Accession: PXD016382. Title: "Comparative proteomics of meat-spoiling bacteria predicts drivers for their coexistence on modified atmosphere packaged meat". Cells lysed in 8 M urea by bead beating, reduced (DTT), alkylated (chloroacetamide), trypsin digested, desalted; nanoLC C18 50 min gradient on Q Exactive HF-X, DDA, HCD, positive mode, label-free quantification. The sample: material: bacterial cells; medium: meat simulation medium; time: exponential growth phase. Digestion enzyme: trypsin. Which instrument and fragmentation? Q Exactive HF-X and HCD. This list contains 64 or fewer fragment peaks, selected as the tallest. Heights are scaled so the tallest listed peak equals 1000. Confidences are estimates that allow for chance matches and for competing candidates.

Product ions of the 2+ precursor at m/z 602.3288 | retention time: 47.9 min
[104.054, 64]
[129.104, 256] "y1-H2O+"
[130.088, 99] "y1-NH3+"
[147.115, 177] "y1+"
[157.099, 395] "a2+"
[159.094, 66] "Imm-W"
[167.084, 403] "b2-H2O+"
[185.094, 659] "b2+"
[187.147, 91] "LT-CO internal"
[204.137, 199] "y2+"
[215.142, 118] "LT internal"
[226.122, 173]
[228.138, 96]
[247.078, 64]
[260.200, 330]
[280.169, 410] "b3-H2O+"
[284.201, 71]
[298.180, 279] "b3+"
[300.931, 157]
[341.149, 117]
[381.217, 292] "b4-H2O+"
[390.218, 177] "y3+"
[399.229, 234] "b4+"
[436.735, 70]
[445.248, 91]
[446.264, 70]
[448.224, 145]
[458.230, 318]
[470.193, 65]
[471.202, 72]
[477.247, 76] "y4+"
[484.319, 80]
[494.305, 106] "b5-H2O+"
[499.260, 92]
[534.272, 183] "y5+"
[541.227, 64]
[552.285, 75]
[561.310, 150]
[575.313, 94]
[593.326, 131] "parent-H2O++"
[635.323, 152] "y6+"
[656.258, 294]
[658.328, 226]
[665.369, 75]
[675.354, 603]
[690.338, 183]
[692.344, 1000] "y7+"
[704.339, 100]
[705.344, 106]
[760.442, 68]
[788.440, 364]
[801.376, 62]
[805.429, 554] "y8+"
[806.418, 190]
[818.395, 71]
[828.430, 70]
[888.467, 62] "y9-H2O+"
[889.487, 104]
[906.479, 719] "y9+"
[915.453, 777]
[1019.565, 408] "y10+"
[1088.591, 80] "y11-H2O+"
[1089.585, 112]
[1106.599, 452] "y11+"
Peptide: PSLTLGTGSWGK (99%)
Mods: none | Molecular formula: C54H86N14O17 | Monoisotopic mass: 1202.6295 Da | Precursor error: +11.2 ppm | Explained intensity: 57% | Protein: Aldehyde-alcohol dehydrogenase (adhE, A0AB35G039) | Protein positions: 439-450 | Species: Leuconostoc gelidum | Precursor neutral mass: 1202.643 Da | Residues the ladder does not order: none